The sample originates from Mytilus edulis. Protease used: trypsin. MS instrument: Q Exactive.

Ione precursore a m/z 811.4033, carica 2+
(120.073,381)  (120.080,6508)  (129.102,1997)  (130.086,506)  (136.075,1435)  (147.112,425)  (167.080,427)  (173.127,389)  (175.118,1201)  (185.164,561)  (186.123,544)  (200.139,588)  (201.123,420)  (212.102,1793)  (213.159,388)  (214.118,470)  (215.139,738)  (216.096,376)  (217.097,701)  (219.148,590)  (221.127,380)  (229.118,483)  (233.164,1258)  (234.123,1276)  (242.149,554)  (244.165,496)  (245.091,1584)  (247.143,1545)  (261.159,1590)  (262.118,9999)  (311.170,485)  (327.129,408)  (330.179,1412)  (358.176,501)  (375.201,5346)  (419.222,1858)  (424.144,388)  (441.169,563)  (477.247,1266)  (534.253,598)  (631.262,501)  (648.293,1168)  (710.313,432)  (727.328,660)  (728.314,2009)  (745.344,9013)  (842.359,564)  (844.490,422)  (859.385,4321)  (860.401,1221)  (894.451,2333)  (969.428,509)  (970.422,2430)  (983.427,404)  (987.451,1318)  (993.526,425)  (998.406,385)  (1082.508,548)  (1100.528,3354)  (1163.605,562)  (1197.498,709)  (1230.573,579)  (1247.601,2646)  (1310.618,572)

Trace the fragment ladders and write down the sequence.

Precursor (2+) at m/z 811.4033: neutral mass 1620.792 Da.

The y series is read from the C-terminus and starts from water plus a proton (19.018):
y1 147.112: +128.094 = K
y 419.222: +272.110 = an open gap
y 534.253: +115.031 = D
y 648.293: +114.040 = N
y 745.344: +97.051 = P
y 859.385: +114.041 = N
y 987.451: +128.066 = Q
y 1100.528: +113.077 = L/I
y 1247.601: +147.073 = F
From: last y ion; to: whole peptide (MH+); difference: 374.20 = an open gap

b series, read from the N-terminus, starting from a proton (1.007):
b2 262.118: +261.111 = perhaps F + N (order unknown)
b3 375.201: +113.083 = L/I

These steps get as far as (261.111 Da)LFLQNPND(272.110 Da)K, leaving the gaps open. Leu and Ile weigh the same, so both are written L.

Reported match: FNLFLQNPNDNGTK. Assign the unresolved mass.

The gap of 261.111 is FN, calculated 261.111.
The gap of 272.110 is NGT, calculated 272.112.
Whole peptide: calculated 1620.790 Da, measured 1620.792.

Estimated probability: 0.99
Fragment annotation: Imm-F = 120.08, y1-H2O = 129.10, y1-NH3 = 130.09, y1 = 147.11, int. NP = 212.10, int. LF-CO = 233.16, a2 = 234.12, int. LQ = 242.15, b2-NH3 = 245.09, int. LF = 261.16, b2 = 262.12, int. PND = 327.13, b3-NH3 = 358.18, b3 = 375.20, y4 = 419.22, int. NPND = 441.17, y5 = 534.25, y6-NH3 = 631.26, y6 = 648.29, y7-H2O = 727.33, y7-NH3 = 728.31, y7 = 745.34, y8-NH3 = 842.36, y8 = 859.39, y9-H2O = 969.43, y9-NH3 = 970.42, y9 = 987.45, y10-H2O = 1082.51, y10 = 1100.53, y11-NH3 = 1230.57, y11 = 1247.60